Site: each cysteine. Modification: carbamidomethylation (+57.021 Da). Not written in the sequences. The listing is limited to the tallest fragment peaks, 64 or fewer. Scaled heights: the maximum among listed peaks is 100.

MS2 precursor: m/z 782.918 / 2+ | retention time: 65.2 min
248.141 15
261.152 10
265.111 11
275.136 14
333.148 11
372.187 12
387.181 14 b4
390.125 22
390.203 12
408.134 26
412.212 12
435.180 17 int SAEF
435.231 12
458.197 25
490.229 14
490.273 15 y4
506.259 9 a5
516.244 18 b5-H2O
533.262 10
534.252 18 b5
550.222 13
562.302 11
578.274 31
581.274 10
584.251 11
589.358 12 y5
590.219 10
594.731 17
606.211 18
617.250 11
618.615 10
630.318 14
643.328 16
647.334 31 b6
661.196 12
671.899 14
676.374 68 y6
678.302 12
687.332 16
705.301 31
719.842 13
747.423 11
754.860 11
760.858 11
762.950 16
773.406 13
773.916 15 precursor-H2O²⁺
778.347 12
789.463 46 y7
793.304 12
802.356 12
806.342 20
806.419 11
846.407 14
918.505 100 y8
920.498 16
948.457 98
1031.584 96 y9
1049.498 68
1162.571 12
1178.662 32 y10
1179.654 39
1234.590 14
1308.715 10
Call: VSAEFLELSVTELK
ID confidence: good
Other candidates: none found
Mods: none; Chemical formula: C71H117N15O24; Calculated monoisotopic mass: 1563.8396 Da; Intensity explained: 36%; Bond coverage: 7 of 13; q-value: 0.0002

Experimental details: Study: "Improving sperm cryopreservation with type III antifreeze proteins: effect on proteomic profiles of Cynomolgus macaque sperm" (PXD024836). Recorded for this sample: organism: Macaca fascicularis; material: sperm. The enzyme used for digestion was trypsin. The experiment used timsTOF Pro as its mass spectrometer.